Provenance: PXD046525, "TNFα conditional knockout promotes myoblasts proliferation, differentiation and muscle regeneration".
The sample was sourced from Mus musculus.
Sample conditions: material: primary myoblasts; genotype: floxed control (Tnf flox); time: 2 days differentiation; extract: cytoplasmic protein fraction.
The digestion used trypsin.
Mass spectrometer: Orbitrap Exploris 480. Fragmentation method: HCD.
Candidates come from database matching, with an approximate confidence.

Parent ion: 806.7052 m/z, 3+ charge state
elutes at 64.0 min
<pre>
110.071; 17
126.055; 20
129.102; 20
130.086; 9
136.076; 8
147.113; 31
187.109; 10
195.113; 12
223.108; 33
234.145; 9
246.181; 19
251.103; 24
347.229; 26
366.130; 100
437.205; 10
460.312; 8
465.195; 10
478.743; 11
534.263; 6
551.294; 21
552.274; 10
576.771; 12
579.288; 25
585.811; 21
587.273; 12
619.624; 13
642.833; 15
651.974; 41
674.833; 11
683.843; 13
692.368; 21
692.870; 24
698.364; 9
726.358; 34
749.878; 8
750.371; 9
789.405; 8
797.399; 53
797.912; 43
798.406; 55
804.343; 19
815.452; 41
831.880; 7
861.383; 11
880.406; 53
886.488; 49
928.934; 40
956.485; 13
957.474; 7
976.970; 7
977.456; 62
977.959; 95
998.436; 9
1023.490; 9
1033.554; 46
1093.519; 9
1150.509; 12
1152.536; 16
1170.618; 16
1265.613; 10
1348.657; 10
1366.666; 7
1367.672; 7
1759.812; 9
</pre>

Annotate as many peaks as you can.
147.113 y1 | 234.145 y2 | 347.229 y3 | 956.485 y8 | 478.743 y8(2+) | 831.880 y14(2+) | 1759.812 y15 | 880.406 y15(2+) | 928.934 y16(2+) | 977.456 y17(2+) | 251.103 b2 | 366.130 b3 | 465.195 b4 | 129.102 y1-H2O | 130.086 y1-NH3 | 223.108 a2 | 437.205 a4 | 110.071 Imm-H | 136.076 Imm-Y | 977.959 y17(2+) M+1

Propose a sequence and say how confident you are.
SYDVPPPPMEPDHPFYSN(deam)ISK
Confidence in the match: fairly high, 95%

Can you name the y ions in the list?
y1, y2, y3, y8, y14, y15, y16 and y17.

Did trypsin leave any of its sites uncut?
Zero.

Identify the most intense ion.
The peak at m/z 366.130 is assigned to b3, which represents the first 3 residues (SYD), charge 1+.